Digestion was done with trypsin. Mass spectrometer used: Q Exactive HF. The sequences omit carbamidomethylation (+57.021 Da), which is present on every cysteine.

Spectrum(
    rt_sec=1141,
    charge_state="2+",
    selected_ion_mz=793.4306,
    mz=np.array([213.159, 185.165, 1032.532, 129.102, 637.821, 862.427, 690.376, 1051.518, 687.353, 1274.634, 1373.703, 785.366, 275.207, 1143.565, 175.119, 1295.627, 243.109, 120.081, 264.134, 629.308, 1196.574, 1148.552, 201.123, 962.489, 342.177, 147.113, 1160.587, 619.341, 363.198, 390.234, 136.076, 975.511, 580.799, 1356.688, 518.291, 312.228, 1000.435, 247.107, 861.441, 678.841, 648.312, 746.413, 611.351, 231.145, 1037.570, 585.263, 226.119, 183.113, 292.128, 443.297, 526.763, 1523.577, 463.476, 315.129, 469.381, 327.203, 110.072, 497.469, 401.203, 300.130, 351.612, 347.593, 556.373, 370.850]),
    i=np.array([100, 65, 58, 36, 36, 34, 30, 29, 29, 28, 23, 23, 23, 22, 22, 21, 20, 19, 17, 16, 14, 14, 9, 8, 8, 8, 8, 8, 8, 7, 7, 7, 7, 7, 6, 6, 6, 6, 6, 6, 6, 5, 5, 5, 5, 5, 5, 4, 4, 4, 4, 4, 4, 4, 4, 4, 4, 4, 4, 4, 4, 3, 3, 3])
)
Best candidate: IVVNQGLGDATQDKK
How sure: very strong, 99%
Formula: C67H116N20O24 | Monoisotopic mass: 1584.8471 Da | Matched intensity: 67% | Cleavages seen: 12 of 14 | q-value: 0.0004 | Precursor neutral mass: 1584.847 Da | Order not fixed by the main ion series: I1-V2, G8-D9
Matched peaks: 213.16 (b2); 185.17 (a2); 1032.53 (y10); 129.10 (y1-H2O); 637.82 (y12^2); 862.43 (y8); 690.38 (y6); 687.35 (y13^2); 1274.63 (y12); 1373.70 (y13); 275.21 (y2); 1143.57 (y11-NH3); 243.11 (int. NQ); 629.31 (y12-NH3^2); 342.18 (int. VNQ); 147.11 (y1); 1160.59 (y11); 619.34 (y5); 390.23 (y3); 975.51 (y9); 580.80 (y11^2); 1356.69 (y13-NH3); 518.29 (y4); 312.23 (b3); 678.84 (y13-NH3^2); 611.35 (b6); 300.13 (int. NQG)